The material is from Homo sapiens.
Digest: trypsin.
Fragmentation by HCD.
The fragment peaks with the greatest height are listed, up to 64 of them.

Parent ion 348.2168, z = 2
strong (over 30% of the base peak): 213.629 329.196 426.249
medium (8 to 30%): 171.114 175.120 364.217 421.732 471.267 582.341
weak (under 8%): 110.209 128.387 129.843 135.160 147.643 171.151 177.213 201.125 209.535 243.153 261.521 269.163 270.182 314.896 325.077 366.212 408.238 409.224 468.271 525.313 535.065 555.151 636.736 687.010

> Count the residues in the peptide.
Residue count: 7.

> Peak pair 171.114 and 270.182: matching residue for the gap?
The residue matching the gap of 99.068 is valine (V), residue mass 99.068.

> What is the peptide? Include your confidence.
LGVPPGR (98%)

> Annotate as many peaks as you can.
- b2, 171.114
- y1, 175.120
- y4²⁺, 213.629
- b3, 270.182
- y3, 329.196
- y4-H2O, 408.238
- y4-NH3, 409.224
- y4, 426.249
- y6, 582.341